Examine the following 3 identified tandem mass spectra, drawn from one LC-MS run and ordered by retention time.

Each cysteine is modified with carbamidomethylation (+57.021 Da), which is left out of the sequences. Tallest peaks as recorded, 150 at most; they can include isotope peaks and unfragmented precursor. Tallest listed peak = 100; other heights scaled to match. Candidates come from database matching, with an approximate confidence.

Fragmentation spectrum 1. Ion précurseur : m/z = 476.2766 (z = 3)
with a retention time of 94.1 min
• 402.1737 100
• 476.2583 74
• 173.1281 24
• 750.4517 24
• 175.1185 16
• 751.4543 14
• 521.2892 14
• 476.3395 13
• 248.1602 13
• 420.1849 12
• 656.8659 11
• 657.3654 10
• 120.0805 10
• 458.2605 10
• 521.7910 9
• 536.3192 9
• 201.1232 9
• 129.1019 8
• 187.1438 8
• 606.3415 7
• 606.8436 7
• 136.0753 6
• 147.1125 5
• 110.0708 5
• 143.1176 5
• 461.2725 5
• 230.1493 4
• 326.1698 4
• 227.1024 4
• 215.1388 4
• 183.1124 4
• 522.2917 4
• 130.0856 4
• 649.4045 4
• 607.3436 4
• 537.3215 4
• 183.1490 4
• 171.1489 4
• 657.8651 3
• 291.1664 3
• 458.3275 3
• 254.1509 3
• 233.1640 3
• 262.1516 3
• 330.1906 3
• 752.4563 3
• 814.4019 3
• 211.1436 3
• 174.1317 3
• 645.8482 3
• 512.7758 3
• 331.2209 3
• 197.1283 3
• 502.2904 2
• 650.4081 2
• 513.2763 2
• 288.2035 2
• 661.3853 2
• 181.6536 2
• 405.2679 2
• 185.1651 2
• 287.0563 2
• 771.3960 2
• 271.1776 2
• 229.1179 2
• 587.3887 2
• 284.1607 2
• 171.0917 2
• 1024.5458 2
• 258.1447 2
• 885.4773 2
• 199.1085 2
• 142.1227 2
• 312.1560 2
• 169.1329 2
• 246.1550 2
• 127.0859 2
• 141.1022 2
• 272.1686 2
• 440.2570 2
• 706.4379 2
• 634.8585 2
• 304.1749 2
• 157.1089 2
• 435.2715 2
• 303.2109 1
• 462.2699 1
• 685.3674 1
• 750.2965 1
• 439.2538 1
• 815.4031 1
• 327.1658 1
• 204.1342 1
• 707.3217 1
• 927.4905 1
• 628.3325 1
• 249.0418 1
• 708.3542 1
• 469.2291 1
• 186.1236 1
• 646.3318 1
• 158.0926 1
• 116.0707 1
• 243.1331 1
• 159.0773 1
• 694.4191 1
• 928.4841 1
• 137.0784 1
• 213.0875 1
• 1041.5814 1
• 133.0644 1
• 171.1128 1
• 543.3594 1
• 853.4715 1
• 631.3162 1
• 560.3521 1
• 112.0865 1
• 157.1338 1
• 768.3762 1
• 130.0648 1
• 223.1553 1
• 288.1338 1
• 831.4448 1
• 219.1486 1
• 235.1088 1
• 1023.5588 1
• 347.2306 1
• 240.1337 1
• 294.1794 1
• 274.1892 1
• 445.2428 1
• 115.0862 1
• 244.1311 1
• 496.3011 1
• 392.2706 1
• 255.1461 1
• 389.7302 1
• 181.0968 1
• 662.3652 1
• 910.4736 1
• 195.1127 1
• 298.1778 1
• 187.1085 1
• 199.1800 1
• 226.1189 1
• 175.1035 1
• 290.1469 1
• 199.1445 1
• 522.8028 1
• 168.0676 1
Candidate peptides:
* VVPEVLETVGLSGK [85%]
* ITGLPLEEIERR as its M+1 isotope [10%]
Measured neutral mass: 1425.808 Da
Assignments, taking the likeliest candidate:
y1-H2O	129.1019
y1	147.1125
y5	461.2725
y1-NH3	130.0856
a2	171.1489
y3	291.1664
y7	661.3853
y2	204.1342
y2-H2O	186.1236
y2-NH3	187.1085
b2	199.1445
Probable second peptide in the scan: SITLTFIR/2 at m/z 475.79, with y1 175.1185, b2 201.1232, y2 288.2035, y3 435.2715, y4 536.3192, y5 649.4045, y6 750.4517

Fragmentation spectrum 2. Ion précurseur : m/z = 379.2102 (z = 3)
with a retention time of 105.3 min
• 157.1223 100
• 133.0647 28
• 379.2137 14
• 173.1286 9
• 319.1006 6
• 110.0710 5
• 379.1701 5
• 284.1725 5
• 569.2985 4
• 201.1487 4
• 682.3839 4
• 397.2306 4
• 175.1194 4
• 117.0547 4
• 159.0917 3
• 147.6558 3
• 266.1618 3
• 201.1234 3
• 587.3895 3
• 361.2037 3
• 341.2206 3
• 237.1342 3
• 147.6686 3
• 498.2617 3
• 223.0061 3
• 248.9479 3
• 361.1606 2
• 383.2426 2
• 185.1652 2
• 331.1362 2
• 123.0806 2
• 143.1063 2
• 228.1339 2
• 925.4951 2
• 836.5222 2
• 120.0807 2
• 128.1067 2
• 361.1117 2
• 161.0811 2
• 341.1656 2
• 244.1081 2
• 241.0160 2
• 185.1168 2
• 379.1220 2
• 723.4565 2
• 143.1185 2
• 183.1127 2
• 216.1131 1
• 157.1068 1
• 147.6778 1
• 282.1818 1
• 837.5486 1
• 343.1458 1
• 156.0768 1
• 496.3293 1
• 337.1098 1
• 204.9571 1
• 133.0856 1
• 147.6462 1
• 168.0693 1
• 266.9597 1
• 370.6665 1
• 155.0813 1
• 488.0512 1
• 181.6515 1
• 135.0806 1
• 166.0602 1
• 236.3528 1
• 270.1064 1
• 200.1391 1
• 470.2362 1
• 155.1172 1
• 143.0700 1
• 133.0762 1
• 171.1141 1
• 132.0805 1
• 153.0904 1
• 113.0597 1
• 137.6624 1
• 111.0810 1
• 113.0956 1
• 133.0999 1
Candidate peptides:
* LPGWIAHWR [90%]
Measured neutral mass: 1134.609 Da
Assignments:
p^3	379.2137
imm H	110.0710
y4	569.2985
y5	682.3839
y1	175.1194
imm W	159.0917
y2	361.2037
y3	498.2617
y7	925.4951

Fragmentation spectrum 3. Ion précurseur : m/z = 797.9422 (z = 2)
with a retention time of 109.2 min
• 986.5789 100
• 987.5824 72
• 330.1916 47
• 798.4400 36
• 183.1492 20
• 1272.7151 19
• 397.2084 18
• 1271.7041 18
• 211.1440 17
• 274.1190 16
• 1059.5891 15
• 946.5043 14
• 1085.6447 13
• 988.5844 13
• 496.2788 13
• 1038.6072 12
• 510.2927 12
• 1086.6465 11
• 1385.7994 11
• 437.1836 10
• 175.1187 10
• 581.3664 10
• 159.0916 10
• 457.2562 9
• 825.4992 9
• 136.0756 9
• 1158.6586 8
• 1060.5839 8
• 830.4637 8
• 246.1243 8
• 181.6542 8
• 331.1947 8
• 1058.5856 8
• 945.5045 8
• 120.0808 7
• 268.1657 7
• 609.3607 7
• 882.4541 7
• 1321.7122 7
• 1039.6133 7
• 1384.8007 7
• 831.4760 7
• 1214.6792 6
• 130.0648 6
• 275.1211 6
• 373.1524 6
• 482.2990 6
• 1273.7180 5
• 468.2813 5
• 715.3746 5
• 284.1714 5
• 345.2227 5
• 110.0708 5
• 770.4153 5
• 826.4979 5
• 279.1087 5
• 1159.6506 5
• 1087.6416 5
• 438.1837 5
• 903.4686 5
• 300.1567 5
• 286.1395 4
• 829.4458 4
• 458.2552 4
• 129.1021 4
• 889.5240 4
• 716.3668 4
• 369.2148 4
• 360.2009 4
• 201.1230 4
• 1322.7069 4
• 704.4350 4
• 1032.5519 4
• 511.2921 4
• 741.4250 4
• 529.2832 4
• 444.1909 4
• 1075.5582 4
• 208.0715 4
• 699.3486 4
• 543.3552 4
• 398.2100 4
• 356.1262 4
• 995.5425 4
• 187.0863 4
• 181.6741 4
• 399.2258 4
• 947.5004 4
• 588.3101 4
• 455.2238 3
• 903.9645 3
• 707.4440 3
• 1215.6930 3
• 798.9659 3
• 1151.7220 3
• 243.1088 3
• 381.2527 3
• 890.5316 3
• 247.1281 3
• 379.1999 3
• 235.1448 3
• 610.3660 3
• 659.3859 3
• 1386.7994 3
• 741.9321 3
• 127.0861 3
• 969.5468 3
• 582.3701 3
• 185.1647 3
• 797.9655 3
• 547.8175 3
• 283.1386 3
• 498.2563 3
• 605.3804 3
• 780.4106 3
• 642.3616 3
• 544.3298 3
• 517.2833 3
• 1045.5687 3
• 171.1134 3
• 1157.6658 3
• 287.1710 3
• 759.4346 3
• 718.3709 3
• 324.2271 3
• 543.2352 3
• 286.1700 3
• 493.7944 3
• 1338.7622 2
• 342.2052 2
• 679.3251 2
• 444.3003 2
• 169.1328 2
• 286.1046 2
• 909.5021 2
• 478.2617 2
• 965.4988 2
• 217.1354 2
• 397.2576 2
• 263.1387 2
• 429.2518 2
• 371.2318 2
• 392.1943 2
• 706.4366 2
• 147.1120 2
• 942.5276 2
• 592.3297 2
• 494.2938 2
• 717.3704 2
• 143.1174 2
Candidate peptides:
* WADALGGVPLAFIHK [90%]
Measured neutral mass: 1593.870 Da
Assignments:
y10	1038.6072
imm W	159.0916
y7	825.4992
imm F	120.0808
y10 M+1	1039.6133
b3	373.1524
y2	284.1714
imm H	110.0708
y7 M+1	826.4979
y1-H2O	129.1021
b4	444.1909
y4	544.3298
y3	397.2576
y1	147.1120
Probable second peptide in the scan: LPLGEVPGQVFIGLR/2 at m/z 797.97, with y1 175.1187, b2 211.1440, b3 324.2271, y3 345.2227, b4 381.2527, b5 510.2927, y5 605.3804, b6 609.3607, y8 889.5240, y9 986.5789, y10 1085.6447, y13 1384.8007

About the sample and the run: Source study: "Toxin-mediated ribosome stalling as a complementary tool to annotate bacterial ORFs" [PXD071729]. Taxonomy: Mycobacterium tuberculosis H37Rv. Digestion was done with trypsin. The instrument used was Orbitrap Eclipse.